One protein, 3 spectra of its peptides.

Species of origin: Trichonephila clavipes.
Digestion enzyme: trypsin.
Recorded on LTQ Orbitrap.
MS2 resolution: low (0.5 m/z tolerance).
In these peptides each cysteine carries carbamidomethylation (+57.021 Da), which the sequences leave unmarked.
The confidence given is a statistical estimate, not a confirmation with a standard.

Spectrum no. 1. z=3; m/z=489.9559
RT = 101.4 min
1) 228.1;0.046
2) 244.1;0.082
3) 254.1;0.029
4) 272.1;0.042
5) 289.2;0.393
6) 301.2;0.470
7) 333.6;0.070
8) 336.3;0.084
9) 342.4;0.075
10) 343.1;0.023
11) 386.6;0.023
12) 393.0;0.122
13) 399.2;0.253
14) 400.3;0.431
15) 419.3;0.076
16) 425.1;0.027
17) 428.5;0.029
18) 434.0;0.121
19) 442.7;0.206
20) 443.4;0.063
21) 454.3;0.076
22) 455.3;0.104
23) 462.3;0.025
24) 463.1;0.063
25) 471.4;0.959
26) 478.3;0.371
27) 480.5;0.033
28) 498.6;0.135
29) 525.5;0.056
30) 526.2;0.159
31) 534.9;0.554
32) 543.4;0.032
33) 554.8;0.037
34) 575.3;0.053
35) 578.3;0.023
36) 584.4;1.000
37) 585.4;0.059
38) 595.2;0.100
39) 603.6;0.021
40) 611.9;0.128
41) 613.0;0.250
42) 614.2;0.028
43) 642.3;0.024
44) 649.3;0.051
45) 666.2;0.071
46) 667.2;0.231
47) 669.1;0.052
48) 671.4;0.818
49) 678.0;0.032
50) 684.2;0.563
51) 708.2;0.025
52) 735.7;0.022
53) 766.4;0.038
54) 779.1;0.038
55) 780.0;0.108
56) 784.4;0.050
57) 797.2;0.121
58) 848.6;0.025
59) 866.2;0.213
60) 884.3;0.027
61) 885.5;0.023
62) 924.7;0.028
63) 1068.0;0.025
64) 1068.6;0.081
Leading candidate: INNLASALSIAVGPK - 99%
Explained peaks:
1) 228.1;0.046 "b2"
2) 244.1;0.082 "y2"
3) 254.1;0.029 "unknown"
4) 272.1;0.042 "unknown"
5) 289.2;0.393 "unknown"
6) 301.2;0.470 "y3"
7) 333.6;0.070 "unknown"
8) 336.3;0.084 "y7 2+"
9) 342.4;0.075 "unknown"
10) 343.1;0.023 "unknown"
11) 386.6;0.023 "unknown"
12) 393.0;0.122 "y8 2+"
13) 399.2;0.253 "b8 2+"
14) 400.3;0.431 "y4"
15) 419.3;0.076 "unknown"
16) 425.1;0.027 "unknown"
17) 428.5;0.029 "y9 2+"
18) 434.0;0.121 "b9-H2O 2+"
19) 442.7;0.206 "b9 2+"
20) 443.4;0.063 "unknown"
21) 454.3;0.076 "unknown"
22) 455.3;0.104 "b4"
23) 462.3;0.025 "unknown"
24) 463.1;0.063 "unknown"
25) 471.4;0.959 "y5"
26) 478.3;0.371 "unknown"
27) 480.5;0.033 "unknown"
28) 498.6;0.135 "unknown"
29) 525.5;0.056 "unknown"
30) 526.2;0.159 "b5"
31) 534.9;0.554 "b11 2+"
32) 543.4;0.032 "unknown"
33) 554.8;0.037 "unknown"
34) 575.3;0.053 "unknown"
35) 578.3;0.023 "unknown"
36) 584.4;1.000 "y6"
37) 585.4;0.059 "y6 iso1"
38) 595.2;0.100 "b6-H2O"
39) 603.6;0.021 "unknown"
40) 611.9;0.128 "y13-H2O 2+"
41) 613.0;0.250 "b13 2+"
42) 614.2;0.028 "unknown"
43) 642.3;0.024 "unknown"
44) 649.3;0.051 "unknown"
45) 666.2;0.071 "unknown"
46) 667.2;0.231 "unknown"
47) 669.1;0.052 "unknown"
48) 671.4;0.818 "y7"
49) 678.0;0.032 "y14 2+"
50) 684.2;0.563 "b7"
51) 708.2;0.025 "unknown"
52) 735.7;0.022 "unknown"
53) 766.4;0.038 "unknown"
54) 779.1;0.038 "unknown"
55) 780.0;0.108 "unknown"
56) 784.4;0.050 "y8"
57) 797.2;0.121 "b8"
58) 848.6;0.025 "unknown"
59) 866.2;0.213 "unknown"
60) 884.3;0.027 "unknown"
61) 885.5;0.023 "unknown"
62) 924.7;0.028 "unknown"
63) 1068.0;0.025 "unknown"
64) 1068.6;0.081 "b11"

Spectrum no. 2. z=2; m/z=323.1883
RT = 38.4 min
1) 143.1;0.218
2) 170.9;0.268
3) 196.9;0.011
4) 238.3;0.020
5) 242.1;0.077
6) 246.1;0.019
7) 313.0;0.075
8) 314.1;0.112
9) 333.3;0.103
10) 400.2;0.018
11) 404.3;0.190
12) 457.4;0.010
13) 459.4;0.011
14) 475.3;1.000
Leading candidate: GIAASAR - 98%
Explained peaks:
1) 143.1;0.218 "a2"
2) 170.9;0.268 "b2"
3) 196.9;0.011 "unknown"
4) 238.3;0.020 "y5 2+"
5) 242.1;0.077 "b3"
6) 246.1;0.019 "y2"
7) 313.0;0.075 "b4"
8) 314.1;0.112 "precursor-H2O 2+"
9) 333.3;0.103 "y3"
10) 400.2;0.018 "b5"
11) 404.3;0.190 "y4"
12) 457.4;0.010 "unknown"
13) 459.4;0.011 "unknown"
14) 475.3;1.000 "y5"

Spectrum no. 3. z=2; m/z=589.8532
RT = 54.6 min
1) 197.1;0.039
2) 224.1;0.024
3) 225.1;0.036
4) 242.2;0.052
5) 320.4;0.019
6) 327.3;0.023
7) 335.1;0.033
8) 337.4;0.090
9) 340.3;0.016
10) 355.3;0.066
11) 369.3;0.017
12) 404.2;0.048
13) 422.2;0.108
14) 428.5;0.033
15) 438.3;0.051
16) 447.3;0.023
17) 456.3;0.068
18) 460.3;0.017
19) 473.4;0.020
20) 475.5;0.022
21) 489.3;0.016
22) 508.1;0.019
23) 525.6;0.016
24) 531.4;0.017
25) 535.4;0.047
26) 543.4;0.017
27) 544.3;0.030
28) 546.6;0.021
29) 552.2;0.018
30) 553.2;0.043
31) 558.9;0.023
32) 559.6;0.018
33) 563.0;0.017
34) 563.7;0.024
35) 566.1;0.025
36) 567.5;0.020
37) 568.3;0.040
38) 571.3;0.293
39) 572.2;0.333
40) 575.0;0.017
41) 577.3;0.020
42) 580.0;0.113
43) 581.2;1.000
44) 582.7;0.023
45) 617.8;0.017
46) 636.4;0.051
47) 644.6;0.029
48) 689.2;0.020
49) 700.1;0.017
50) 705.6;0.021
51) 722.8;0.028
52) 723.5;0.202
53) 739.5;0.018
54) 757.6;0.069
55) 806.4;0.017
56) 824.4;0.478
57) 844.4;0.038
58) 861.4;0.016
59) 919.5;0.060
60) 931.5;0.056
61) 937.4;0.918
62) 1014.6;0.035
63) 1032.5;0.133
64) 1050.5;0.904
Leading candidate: KLLTSTISSTK - 99%
Explained peaks:
1) 197.1;0.039 "unknown"
2) 224.1;0.024 "b2-H2O"
3) 225.1;0.036 "b2-NH3"
4) 242.2;0.052 "b2"
5) 320.4;0.019 "unknown"
6) 327.3;0.023 "a3"
7) 335.1;0.033 "y3"
8) 337.4;0.090 "b3-H2O"
9) 340.3;0.016 "unknown"
10) 355.3;0.066 "b3"
11) 369.3;0.017 "unknown"
12) 404.2;0.048 "unknown"
13) 422.2;0.108 "y4"
14) 428.5;0.033 "unknown"
15) 438.3;0.051 "b4-H2O"
16) 447.3;0.023 "unknown"
17) 456.3;0.068 "b4"
18) 460.3;0.017 "unknown"
19) 473.4;0.020 "unknown"
20) 475.5;0.022 "unknown"
21) 489.3;0.016 "unknown"
22) 508.1;0.019 "unknown"
23) 525.6;0.016 "unknown"
24) 531.4;0.017 "unknown"
25) 535.4;0.047 "y5"
26) 543.4;0.017 "unknown"
27) 544.3;0.030 "unknown"
28) 546.6;0.021 "unknown"
29) 552.2;0.018 "unknown"
30) 553.2;0.043 "unknown"
31) 558.9;0.023 "unknown"
32) 559.6;0.018 "unknown"
33) 563.0;0.017 "unknown"
34) 563.7;0.024 "unknown"
35) 566.1;0.025 "unknown"
36) 567.5;0.020 "unknown"
37) 568.3;0.040 "unknown"
38) 571.3;0.293 "unknown"
39) 572.2;0.333 "unknown"
40) 575.0;0.017 "unknown"
41) 577.3;0.020 "unknown"
42) 580.0;0.113 "unknown"
43) 581.2;1.000 "precursor-H2O 2+"
44) 582.7;0.023 "unknown"
45) 617.8;0.017 "unknown"
46) 636.4;0.051 "y6"
47) 644.6;0.029 "unknown"
48) 689.2;0.020 "unknown"
49) 700.1;0.017 "unknown"
50) 705.6;0.021 "unknown"
51) 722.8;0.028 "unknown"
52) 723.5;0.202 "y7"
53) 739.5;0.018 "unknown"
54) 757.6;0.069 "b7"
55) 806.4;0.017 "unknown"
56) 824.4;0.478 "y8"
57) 844.4;0.038 "b8"
58) 861.4;0.016 "unknown"
59) 919.5;0.060 "y9-H2O"
60) 931.5;0.056 "b9"
61) 937.4;0.918 "y9"
62) 1014.6;0.035 "b10-H2O"
63) 1032.5;0.133 "b10"
64) 1050.5;0.904 "y10"

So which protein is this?
Aciniform spidroin 1A variant 1 (AcSp1A1, A0A8X6WHC4).